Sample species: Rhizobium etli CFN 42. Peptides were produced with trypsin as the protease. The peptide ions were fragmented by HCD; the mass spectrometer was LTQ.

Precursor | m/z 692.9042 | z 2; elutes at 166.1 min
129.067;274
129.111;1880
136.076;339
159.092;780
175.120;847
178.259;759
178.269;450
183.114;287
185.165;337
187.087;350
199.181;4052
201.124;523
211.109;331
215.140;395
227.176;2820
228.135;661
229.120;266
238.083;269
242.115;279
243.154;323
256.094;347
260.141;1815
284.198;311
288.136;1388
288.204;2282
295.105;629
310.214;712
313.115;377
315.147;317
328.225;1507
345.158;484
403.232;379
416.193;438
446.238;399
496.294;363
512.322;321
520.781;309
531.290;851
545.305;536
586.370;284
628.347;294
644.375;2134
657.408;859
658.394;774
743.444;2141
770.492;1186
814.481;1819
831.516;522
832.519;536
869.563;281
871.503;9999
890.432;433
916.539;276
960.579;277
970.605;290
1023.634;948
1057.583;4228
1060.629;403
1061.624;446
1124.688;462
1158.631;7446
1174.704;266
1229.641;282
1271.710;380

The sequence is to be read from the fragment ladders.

Precursor: m/z 692.9042; charge: 2+; neutral mass: 1383.794 Da.

Reading the y ions from the C-terminus, with water plus a proton (19.018) as the start:
y1 175.120: +156.102 = R
y2 288.204: +113.084 = L/I
y3 403.232: +115.028 = D
y4 531.290: +128.058 = Q
y5 644.375: +113.085 = L/I
y6 743.444: +99.069 = V
y7 814.481: +71.037 = A
y8 871.503: +57.022 = G
y9 1057.583: +186.080 = W
y10 1158.631: +101.048 = T
y11 1271.710: +113.079 = L/I
Spacing between the final y ion and MH+: 113.09 = L/I

Reading from the N-terminal end, the b series starts at a proton (1.007):
b2 227.176: +226.169 = perhaps L/I + L/I
b3 328.225: +101.049 = T

The matching peptide is IITWGAVIQDLR; 1383.787 Da is its calculated mass. The masses do not tell L from I, so that choice is not read from the ladders.

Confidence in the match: 0.99
Assignments: 871.503 is y8 | 1158.631 is y10 | 1057.583 is y9 | 199.181 is a2 | 227.176 is b2 | 288.204 is y2 | 743.444 is y6 | 644.375 is y5 | 814.481 is y7 | 260.141 is int. TW-CO | 328.225 is b3 | 288.136 is int. TW | 531.290 is y4 | 175.120 is y1 | 159.092 is imm W | 310.214 is b3-H2O | 228.135 is int. GAV | 201.124 is int. DL-CO | 345.158 is int. TWG | 416.193 is int. TWGA | 215.140 is int. IT | 1271.710 is y11 | 403.232 is y3 | 496.294 is b4-H2O | 315.147 is int. WGA | 284.198 is int. AVI | 520.781 is y9-NH3(2+) | 129.067 is int. GA | 229.120 is int. DL